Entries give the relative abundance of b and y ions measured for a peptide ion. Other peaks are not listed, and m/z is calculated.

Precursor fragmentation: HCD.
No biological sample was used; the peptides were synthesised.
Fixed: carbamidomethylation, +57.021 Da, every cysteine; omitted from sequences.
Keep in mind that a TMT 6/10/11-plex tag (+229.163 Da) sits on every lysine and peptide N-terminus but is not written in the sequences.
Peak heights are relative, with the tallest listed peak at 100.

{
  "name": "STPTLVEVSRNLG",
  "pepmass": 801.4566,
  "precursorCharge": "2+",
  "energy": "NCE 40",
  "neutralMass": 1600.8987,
  "mz_values": [317.202, 729.434, 418.250, 1184.663, 645.368, 957.545, 616.350, 828.503, 774.410, 873.479, 546.299, 650.377, 986.563, 459.267, 1285.711, 1087.611, 707.399, 1056.614, 1143.646, 189.123, 303.166],
  "intensity_values": [100, 92, 67, 59, 53, 53, 52, 43, 21, 20, 18, 16, 13, 12, 12, 10, 9, 9, 8, 7, 3],
  "assignment": ["b1", "b5", "b2", "y11", "y6", "b7", "b4", "b6", "y7", "y8", "y5", "b10^2+", "y9", "y4", "y12", "y10", "b11^2+", "b8", "b9", "y2", "y3"]
}

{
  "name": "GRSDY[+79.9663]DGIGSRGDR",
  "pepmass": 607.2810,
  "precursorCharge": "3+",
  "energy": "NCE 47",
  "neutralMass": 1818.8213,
  "mz_values": [175.119, 323.180, 409.217, 287.192, 347.167, 502.208, 645.352, 530.719, 222.150, 324.165, 444.694, 443.293, 1003.408, 290.146, 380.707, 466.731, 615.771, 265.666, 252.138, 295.654, 647.322, 765.849, 767.326, 817.427, 888.381],
  "intensity_values": [100, 62, 47, 28, 20, 18, 12, 10, 9, 8, 7, 6, 5, 4, 4, 4, 4, 3, 2, 2, 2, 2, 2, 2, 2],
  "assignment": ["y1", "b4^2+", "y8^2+", "b1", "y3", "b6^2+", "b4", "b7^2+", "b2^2+", "y6^2+", "b5^2+", "b2", "b6", "y2", "y7^2+", "y9^2+", "b9^2+", "b3^2+", "y4^2+", "y5^2+", "y6", "b12^2+", "y13^2+", "y8", "b5"]
}

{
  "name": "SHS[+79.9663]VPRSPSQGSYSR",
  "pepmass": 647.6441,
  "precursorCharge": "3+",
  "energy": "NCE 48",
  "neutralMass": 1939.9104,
  "mz_values": [175.119, 881.411, 317.202, 968.443, 262.151, 611.302, 784.358, 454.261, 569.268, 425.214, 227.634, 697.326],
  "intensity_values": [100, 52, 41, 28, 27, 21, 21, 20, 19, 11, 10, 9],
  "assignment": ["y1", "y8", "b1", "y9", "y2", "y11^2+", "y7", "b2", "y5", "y3", "b2^2+", "y6"]
}

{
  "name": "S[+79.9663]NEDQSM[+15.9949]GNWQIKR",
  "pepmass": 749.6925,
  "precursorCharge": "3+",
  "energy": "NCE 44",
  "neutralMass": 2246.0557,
  "mz_values": [175.119, 755.281, 565.835, 397.169, 640.254, 532.377, 1130.663, 645.461, 480.303, 387.263, 511.211, 773.519, 266.692, 959.599],
  "intensity_values": [100, 21, 16, 12, 10, 9, 9, 8, 7, 5, 5, 5, 4, 4],
  "assignment": ["y1", "b4", "y7^2+", "b1", "b3", "y2", "y7", "y3", "y5^2+", "y4^2+", "b2", "y4", "y2^2+", "y5"]
}

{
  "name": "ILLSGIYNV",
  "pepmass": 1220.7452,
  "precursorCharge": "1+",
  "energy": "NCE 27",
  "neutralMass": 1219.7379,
  "mz_values": [826.560, 569.422, 989.623, 713.476, 656.454, 456.338, 1103.666, 343.254, 878.498, 395.193, 765.414, 652.330],
  "intensity_values": [100, 60, 52, 42, 39, 37, 34, 22, 6, 3, 3, 2],
  "assignment": ["b6", "b3", "b7", "b5", "b4", "b2", "b8", "b1", "y8", "y3", "y7", "y6"]
}

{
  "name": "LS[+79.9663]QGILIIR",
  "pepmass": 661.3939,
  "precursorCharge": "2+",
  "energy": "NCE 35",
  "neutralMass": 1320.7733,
  "mz_values": [175.119, 812.535, 343.254, 808.417, 514.371, 684.477, 921.501, 401.287, 288.203, 510.253, 1034.585, 695.333, 1147.669, 627.455, 979.534],
  "intensity_values": [100, 54, 49, 30, 25, 25, 25, 21, 19, 14, 14, 12, 6, 5, 4],
  "assignment": ["y1", "y7", "b1", "b5", "y4", "y6", "b6", "y3", "y2", "b2", "b7", "b4", "b8", "y5", "y8"]
}

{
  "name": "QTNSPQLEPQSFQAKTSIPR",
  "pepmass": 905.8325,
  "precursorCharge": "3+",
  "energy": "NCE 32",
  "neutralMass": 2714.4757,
  "mz_values": [794.954, 660.351, 1127.589, 885.463, 272.172, 358.229, 573.319, 1028.573, 459.276, 859.475, 998.547, 1072.089, 1179.634, 1588.901, 682.398, 916.017],
  "intensity_values": [100, 35, 35, 25, 20, 20, 20, 15, 10, 10, 10, 10, 10, 10, 5, 5],
  "assignment": ["y12^2+", "b4", "b8", "b6", "y2", "b1", "b3", "y16^2+", "b2", "y13^2+", "b7", "y17^2+", "y19^2+", "y12", "y10^2+", "y14^2+"]
}

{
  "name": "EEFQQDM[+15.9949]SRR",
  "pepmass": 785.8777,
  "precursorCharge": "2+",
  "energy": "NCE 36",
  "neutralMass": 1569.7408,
  "mz_values": [175.119, 1006.468, 488.255, 359.213, 763.382, 331.220, 565.287, 635.324, 698.822, 891.441, 1396.636, 418.252, 606.775],
  "intensity_values": [100, 60, 21, 16, 16, 10, 10, 10, 9, 9, 7, 5, 3],
  "assignment": ["y1", "b6", "b2", "b1", "b4", "y2", "y4", "b3", "b9^2+", "b5", "b9", "y3", "y9^2+"]
}